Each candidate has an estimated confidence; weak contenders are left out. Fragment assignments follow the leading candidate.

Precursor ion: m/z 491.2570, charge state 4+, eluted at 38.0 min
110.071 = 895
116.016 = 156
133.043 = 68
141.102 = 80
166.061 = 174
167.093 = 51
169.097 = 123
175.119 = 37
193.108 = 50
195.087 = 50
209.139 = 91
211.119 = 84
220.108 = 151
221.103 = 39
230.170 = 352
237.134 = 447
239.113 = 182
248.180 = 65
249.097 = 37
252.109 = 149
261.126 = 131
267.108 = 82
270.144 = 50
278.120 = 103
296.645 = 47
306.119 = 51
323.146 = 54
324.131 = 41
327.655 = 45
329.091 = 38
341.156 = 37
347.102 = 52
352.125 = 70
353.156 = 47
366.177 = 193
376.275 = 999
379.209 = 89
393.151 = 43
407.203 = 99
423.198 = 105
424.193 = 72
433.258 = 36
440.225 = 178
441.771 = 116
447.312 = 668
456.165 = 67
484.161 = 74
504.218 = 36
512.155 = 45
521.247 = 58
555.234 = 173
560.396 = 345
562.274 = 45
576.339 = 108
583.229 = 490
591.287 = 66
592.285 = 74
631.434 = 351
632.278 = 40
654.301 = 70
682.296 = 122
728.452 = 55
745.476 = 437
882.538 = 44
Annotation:
376.275 y1 +K(tmt)
447.312 y2 +A
560.396 y3 +L
631.434 y4 +A
745.476 y5 +N
882.538 y6 +H
441.771 y6++
576.339 y9++ +PAT
237.134 b2 +VH
366.177 b3 +E
423.198 b4 +G
583.229 b5 +C(cam)
682.296 b6 +V
728.452 y5-NH3
433.258 y6-NH3++
209.139 a2
555.234 a5
654.301 a6
141.102 int PA-CO
169.097 int PA
211.119 int TH-CO
221.103 int TH-H2O
239.113 int TH
249.097 int HE-H2O
252.109 int HN
267.108 int HE
270.144 int PAT
306.119 int HEG-H2O
323.146 int HNA
324.131 int HEG
329.091 int EGC(cam)-H2O
347.102 int EGC(cam)
353.156 int THN
407.203 int PATH
424.193 int ATHN
484.161 int HEGC(cam)
521.247 int PATHN
592.285 int PATHNA
110.071 immonium H
133.043 immonium C(cam)
230.170 whole tag
Assignment: VHEGC(cam)VEPATHNALAK(tmt)
Assignment confidence: 0.99
Chemical formula: C81[13C]4H137N24[15N]O26S
Error: -0.1 ppm
Explained intensity: 81%
Taxon: Drosophila melanogaster

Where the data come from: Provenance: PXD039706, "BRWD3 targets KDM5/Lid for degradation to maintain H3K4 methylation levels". Taxon: Drosophila melanogaster. Sample details: material: embryos; time: 18-24 h after egg laying; extract: anti-HA immunoprecipitation; mixed conditions: BRWD3-HA IP and Oregon-R control IP, 3 replicates each. Peptides were produced with trypsin as the protease. Run on Orbitrap Fusion, fragmented with HCD.